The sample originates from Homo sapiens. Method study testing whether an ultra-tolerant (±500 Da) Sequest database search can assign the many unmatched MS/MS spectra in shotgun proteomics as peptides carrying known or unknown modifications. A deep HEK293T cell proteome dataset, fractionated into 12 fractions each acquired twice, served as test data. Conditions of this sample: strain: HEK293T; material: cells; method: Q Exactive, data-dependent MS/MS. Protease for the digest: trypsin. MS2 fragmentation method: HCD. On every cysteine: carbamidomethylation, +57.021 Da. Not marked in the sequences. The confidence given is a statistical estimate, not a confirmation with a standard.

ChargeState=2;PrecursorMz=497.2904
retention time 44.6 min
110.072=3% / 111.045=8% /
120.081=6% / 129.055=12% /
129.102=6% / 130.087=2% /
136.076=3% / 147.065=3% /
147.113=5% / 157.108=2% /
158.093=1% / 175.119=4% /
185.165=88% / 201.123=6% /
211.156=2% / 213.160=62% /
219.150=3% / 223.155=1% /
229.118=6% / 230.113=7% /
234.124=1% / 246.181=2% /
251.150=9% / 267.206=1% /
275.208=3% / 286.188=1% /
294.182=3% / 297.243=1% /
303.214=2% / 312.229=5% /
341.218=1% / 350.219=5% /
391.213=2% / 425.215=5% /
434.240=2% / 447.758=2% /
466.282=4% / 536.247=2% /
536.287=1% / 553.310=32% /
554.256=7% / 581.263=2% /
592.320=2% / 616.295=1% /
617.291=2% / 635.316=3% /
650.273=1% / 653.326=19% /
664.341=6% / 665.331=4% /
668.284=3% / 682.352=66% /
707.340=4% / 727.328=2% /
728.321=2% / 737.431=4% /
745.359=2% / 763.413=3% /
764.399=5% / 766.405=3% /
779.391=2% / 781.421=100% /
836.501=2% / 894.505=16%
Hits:
1. VLVESYRK (confidence 0.99)
Calculated mass: 992.5655 Da; Mass error: +0.8 ppm; Matched intensity: 74%; Protein match: Nucleoredoxin (NXN, Q6DKJ4); Measured neutral mass: 992.566 Da; Residues whose order the peaks leave open: none
Annotation:
110.072=3% unassigned / 111.045=8% unassigned /
120.081=6% unassigned / 129.055=12% unassigned /
129.102=6% y1-H2O / 130.087=2% y1-NH3 /
136.076=3% imm(Y) / 147.065=3% unassigned /
147.113=5% y1 / 157.108=2% unassigned /
158.093=1% unassigned / 175.119=4% unassigned /
185.165=88% a2 / 201.123=6% int. VE-CO /
211.156=2% unassigned / 213.160=62% b2 /
219.150=3% unassigned / 223.155=1% unassigned /
229.118=6% int. VE / 230.113=7% unassigned /
234.124=1% unassigned / 246.181=2% unassigned /
251.150=9% unassigned / 267.206=1% unassigned /
275.208=3% unassigned / 286.188=1% y2-NH3 /
294.182=3% unassigned / 297.243=1% unassigned /
303.214=2% y2 / 312.229=5% b3 /
341.218=1% unassigned / 350.219=5% unassigned /
391.213=2% y6 2+ / 425.215=5% unassigned /
434.240=2% unassigned / 447.758=2% y7 2+ /
466.282=4% y3 / 536.247=2% int. ESYR /
536.287=1% y4-NH3 / 553.310=32% y4 /
554.256=7% unassigned / 581.263=2% unassigned /
592.320=2% unassigned / 616.295=1% unassigned /
617.291=2% unassigned / 635.316=3% unassigned /
650.273=1% unassigned / 653.326=19% unassigned /
664.341=6% y5-H2O / 665.331=4% y5-NH3 /
668.284=3% unassigned / 682.352=66% y5 /
707.340=4% unassigned / 727.328=2% unassigned /
728.321=2% unassigned / 737.431=4% unassigned /
745.359=2% unassigned / 763.413=3% y6-H2O /
764.399=5% y6-NH3 / 766.405=3% unassigned /
779.391=2% unassigned / 781.421=100% y6 /
836.501=2% unassigned / 894.505=16% y7